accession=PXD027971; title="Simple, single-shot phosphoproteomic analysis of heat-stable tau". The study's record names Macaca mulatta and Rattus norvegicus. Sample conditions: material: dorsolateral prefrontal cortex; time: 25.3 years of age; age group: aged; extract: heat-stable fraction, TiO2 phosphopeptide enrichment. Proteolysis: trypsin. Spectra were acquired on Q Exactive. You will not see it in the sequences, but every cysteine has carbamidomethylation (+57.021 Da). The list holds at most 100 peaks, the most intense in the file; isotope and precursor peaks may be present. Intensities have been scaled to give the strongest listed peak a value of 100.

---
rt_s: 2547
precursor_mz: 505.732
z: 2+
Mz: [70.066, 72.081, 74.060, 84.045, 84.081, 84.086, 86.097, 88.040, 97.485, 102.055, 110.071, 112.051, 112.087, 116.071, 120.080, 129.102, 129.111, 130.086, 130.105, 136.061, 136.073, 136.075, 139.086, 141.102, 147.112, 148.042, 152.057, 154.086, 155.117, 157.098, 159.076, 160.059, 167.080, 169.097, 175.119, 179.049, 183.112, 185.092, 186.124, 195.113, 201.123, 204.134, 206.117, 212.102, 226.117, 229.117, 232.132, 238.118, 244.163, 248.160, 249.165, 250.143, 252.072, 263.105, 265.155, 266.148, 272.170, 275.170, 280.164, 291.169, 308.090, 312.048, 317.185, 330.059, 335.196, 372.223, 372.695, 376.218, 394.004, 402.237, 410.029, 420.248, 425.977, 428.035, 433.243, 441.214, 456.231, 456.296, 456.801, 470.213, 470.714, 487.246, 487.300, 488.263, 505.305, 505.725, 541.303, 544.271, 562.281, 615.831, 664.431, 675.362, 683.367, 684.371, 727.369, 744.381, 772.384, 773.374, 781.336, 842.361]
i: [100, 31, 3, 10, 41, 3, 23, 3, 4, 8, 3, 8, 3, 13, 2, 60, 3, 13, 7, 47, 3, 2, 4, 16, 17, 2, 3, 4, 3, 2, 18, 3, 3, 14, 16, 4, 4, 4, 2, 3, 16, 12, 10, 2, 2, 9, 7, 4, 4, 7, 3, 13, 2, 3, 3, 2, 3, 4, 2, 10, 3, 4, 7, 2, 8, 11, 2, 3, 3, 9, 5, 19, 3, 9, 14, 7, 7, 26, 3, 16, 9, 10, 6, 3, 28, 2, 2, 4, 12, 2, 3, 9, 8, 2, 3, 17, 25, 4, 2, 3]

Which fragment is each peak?
Imm-P: 70.066
Imm-T: 74.060
Imm-E-H2O: 84.045
Imm-K-NH3: 84.081
Imm-L/I: 86.097
Imm-E: 102.055
y1-H2O: 129.102
y1-NH3: 130.086
y1-H2O+i: 130.105
a2: 141.102
y1: 147.112
b2: 169.097
y2-H2O: 186.124
y2: 204.134
b3-H3PO4: 238.118
y3: 275.170
y8-H3PO4^2: 372.695
y4: 376.218
y5: 433.243
y9^2: 470.213
y9^2+i: 470.714
y6-H2O: 544.271
y6: 562.281
y7: 675.362
y8-H3PO4: 744.381
y8: 842.361

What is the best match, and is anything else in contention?
APS(+79.97)LEGTAGK 99%

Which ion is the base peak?
It is Imm-P at m/z 70.066: the immonium ion of proline.

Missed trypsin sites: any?
Count: 0.